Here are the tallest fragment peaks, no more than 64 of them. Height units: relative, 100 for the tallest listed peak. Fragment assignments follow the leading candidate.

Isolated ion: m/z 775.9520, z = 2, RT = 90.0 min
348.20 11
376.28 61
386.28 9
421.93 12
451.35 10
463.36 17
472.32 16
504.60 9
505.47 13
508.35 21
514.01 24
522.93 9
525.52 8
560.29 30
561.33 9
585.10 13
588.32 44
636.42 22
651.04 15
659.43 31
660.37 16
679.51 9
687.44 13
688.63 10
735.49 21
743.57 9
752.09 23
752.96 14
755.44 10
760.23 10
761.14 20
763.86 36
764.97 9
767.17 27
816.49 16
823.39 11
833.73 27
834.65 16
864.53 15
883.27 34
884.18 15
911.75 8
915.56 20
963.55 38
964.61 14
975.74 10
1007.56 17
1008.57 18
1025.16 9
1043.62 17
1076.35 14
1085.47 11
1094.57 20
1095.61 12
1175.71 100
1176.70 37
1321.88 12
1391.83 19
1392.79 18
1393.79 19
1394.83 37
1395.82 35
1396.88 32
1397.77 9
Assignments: 348.20 -> a1; 376.28 -> b1; 451.35 -> y1; 508.35 -> y2; 560.29 -> a3; 588.32 -> b3; 636.42 -> y3; 687.44 -> b4; 735.49 -> y4; 767.17 -> parent-H2O++; 816.49 -> b5; 864.53 -> y5; 915.56 -> b6; 963.55 -> y6; 964.61 -> y6 iso1; 1043.62 -> b7; 1175.71 -> y8; 1176.70 -> y8 iso1
Candidate peptides:
1) [TMTpro]-APDVEVQGK[TMTpro] (0.99)
Chemical formula: C56[13C]14H117N13[15N]4O21
Calculated mass: 1549.8961 Da
Matched intensity: 41%
Bond coverage: 7 of 8
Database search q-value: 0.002
Source protein: Neuroblast differentiation-associated protein AHNAK (AHNAK, Q09666)
Species: Homo sapiens
Cleavage: one end was not made by the enzyme
Order not fixed by the main ion series: P2-D3

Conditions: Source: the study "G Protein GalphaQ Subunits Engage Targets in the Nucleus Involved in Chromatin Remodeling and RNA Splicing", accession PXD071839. The sample is from Homo sapiens. Conditions of this sample: strain: HEK293A; material: cells; extract: streptavidin pulldown of biotinylated proteins; multiplexed conditions: Galphaq(Q209L)-TurboID, Galphaq(wild type)-TurboID, TurboID-CaaX control. The sample was digested using trypsin. Note that the data were acquired on Orbitrap Fusion with CID fragmentation. MS2 resolution: low (0.5 m/z tolerance).